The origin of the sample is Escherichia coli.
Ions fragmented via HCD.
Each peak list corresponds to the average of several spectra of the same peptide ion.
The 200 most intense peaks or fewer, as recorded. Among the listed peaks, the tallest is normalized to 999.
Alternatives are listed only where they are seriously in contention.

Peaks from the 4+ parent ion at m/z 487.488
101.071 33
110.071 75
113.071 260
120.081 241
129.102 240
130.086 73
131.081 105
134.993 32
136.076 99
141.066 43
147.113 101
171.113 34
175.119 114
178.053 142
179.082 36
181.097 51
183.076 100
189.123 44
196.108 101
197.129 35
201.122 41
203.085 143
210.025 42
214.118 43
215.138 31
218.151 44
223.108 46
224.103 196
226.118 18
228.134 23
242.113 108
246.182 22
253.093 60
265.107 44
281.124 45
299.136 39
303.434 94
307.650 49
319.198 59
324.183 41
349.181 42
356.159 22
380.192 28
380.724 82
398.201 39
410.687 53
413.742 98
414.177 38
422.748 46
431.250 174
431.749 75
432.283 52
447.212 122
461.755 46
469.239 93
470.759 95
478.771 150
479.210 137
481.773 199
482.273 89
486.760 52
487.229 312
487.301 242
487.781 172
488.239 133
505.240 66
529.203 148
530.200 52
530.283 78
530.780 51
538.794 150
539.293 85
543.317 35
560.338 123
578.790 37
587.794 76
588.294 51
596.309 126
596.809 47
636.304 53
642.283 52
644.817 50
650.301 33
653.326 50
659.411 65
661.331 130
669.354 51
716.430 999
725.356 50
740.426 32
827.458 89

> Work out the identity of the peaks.
110.071: imm H
120.081: imm F
175.119: y1
265.107: b4^2
324.183: y5^2
380.724: y6^2
414.177: b3
431.250: y7^2
431.749: y7^2 isotope
481.773: y8^2
482.273: y8^2 isotope
529.203: b4
530.200: b4 isotope
530.283: y9-17^2
530.780: y9-17^2 isotope
538.794: y9^2
539.293: y9^2 isotope
587.794: y10-17^2
588.294: y10-17^2 isotope
596.309: y10^2
596.809: y10^2 isotope
642.283: b5
644.817: y11-17^2
653.326: y11^2

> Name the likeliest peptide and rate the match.
FEHDINDNTTIRNTTR, probability 0.99

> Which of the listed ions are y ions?
y1, y5, y6, y7, y8, y9, y10 and y11.

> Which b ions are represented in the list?
b3, b4 and b5.

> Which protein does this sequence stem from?
Catecholate siderophore receptor Fiu (fiu, P75780), residues 314 to 329.